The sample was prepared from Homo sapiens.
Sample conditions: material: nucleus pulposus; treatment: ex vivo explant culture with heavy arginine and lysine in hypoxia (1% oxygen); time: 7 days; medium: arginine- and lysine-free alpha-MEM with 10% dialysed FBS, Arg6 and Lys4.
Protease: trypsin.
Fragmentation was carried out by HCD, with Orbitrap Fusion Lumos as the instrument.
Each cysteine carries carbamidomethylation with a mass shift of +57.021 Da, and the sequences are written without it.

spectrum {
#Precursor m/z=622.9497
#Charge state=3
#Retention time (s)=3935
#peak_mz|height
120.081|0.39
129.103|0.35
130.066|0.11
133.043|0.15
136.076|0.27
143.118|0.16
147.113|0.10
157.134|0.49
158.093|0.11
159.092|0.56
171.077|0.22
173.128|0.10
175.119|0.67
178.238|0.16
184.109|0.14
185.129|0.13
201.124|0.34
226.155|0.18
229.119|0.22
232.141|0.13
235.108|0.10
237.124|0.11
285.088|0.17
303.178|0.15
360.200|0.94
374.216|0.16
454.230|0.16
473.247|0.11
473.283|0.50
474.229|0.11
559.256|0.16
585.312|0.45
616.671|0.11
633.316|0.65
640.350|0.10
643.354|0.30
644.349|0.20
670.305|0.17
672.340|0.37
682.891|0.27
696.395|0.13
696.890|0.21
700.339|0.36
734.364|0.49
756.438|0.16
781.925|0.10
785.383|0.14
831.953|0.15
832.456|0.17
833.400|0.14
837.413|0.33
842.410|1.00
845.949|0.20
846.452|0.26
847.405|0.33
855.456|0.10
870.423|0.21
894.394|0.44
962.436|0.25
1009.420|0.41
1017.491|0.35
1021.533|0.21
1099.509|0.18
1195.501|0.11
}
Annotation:
mz,ion
175.119,y1
232.141,y2
303.178,y3
360.200,y4
473.283,y5
633.316,y6
734.364,y7
894.394,y8
1009.420,y9
1195.501,y10
226.155,b2
559.256,b5
672.340,b6
158.093,y1-NH3
644.349,a6
133.043,imm. C(cam)
159.092,imm. W
Proposed peptides:
  PKDSMIWDCTCIGAGR: confident
Modified residues: only the fixed ones | Chemical formula: C77H123N23O25S3 | Monoisotopic mass: 1865.8223 Da | Mass error: +2.7 ppm | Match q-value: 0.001 | Source protein: Fibronectin (FN1, P02751) | Protein positions: 115-130 | Protein's organism: Homo sapiens | Measured neutral mass: 1865.827 Da